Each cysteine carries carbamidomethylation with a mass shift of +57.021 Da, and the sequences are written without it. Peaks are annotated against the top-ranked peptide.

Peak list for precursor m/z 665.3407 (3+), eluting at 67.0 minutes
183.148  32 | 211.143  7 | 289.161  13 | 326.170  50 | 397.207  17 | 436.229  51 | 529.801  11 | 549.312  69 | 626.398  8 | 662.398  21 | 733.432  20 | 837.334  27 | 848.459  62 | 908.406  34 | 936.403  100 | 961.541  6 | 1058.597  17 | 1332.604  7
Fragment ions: {"289.161": "y3", "436.229": "y4", "549.312": "y5", "662.398": "y6", "733.432": "y7", "848.459": "y8", "961.541": "y9", "1058.597": "y10", "529.801": "y10(2+)", "837.334": "b7", "936.403": "b8", "1332.604": "b12", "908.406": "a8", "183.148": "internal PI-CO", "211.143": "internal PI", "326.170": "internal PID", "397.207": "internal PIDA"}
Candidates:
1. DYERSEGVPIDAIIFGGR [very strong, 99%]
Formula: C88H136N24O29 | Mass error: +4.9 ppm | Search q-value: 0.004

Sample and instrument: Proteins were subjected to digestion with trypsin. The instrument used was Q Exactive.